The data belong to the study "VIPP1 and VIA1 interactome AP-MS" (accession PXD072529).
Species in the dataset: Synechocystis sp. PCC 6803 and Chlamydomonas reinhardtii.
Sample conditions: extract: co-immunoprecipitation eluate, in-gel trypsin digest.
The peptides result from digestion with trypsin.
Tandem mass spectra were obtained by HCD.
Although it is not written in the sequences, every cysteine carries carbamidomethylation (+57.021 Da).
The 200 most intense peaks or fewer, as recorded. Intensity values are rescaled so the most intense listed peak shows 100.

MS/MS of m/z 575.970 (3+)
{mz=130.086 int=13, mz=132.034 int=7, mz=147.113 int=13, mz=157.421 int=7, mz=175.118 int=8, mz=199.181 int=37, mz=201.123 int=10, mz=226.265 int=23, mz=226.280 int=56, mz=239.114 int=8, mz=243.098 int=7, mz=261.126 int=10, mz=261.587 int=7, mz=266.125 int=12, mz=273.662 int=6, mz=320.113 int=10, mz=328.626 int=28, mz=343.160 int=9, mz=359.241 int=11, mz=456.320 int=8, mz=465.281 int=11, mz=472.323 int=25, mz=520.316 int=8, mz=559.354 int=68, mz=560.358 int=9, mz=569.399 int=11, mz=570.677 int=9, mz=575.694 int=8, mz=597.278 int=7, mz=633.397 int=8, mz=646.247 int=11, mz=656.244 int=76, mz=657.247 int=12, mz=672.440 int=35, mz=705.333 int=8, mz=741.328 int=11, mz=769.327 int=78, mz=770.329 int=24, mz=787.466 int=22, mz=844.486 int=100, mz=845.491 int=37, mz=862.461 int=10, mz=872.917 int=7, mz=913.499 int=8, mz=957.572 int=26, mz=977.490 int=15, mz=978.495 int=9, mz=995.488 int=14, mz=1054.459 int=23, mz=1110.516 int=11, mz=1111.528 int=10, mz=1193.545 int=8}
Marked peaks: 175.118: y1 +R; 359.241: y3 +LA; 472.323: y4 +L; 559.354: y5 +S; 672.440: y6 +L; 787.466: y7 +D; 844.486: y8 +G; 957.572: y9 +I; 266.125: b2 +HQ; 656.244: b5 +M(ox)QD; 328.626: b5++; 769.327: b6 +L; 1054.459: b9 +IGD; 320.113: b5-NH3++; 705.333: b6-CH4SO; 741.328: a6; 201.123: internal-LS; 560.358: y5 13C; 657.247: b5 13C; 770.329: b6 13C; 845.491: y8 13C
Interpretation: HQM(ox)QDLIGDLSLLAR (99%)
Theoretical neutral mass: 1724.8880 Da | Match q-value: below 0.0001 | Protein: UDP-3-O-acyl-N-acetylglucosamine deacetylase (CHLRE_16g653350v5, A0A2K3CSZ9) | Measured neutral mass: 1724.888 Da | Order not shown by the fragments: H1-Q2, M3-D5, L13-A14